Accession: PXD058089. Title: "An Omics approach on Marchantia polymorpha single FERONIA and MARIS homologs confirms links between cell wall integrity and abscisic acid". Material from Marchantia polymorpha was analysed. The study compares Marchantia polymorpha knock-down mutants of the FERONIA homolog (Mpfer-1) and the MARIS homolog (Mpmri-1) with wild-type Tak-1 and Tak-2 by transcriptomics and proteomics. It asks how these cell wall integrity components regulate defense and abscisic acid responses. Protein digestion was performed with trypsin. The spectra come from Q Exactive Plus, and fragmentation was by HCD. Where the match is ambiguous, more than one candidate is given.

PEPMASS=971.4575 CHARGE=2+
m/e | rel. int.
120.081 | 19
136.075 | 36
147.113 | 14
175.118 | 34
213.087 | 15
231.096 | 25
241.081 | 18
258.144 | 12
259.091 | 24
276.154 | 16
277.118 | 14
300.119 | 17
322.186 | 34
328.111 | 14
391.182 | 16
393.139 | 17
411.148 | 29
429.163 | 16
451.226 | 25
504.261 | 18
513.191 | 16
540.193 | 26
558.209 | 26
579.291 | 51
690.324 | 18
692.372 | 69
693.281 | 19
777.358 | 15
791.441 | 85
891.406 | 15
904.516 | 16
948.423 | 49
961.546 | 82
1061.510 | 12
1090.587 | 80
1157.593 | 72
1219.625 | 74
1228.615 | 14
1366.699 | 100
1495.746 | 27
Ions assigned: 120.081 is Imm-F | 175.118 is y1 | 231.096 is a2 | 241.081 is b2-H2O | 259.091 is b2 | 277.118 is EF internal | 322.186 is y2 | 328.111 is b3-H2O | 429.163 is b4-H2O | 451.226 is y3 | 558.209 is b5-H2O | 579.291 is y4 | 692.372 is y5 | 791.441 is y6 | 904.516 is y7 | 961.546 is y8 | 1090.587 is y9 | 1219.625 is y10 | 1366.699 is y11 | 1495.746 is y12
Candidate peptides:
#1 EESTEFEEGIVLQEFR (prob. 0.99)
Modifications: none
Precursor error: +0.0 ppm
Intensity explained: 65%
Cleavages seen: 13 of 15
Precursor neutral mass: 1940.900 Da
Residues whose order the peaks leave open: S3-T4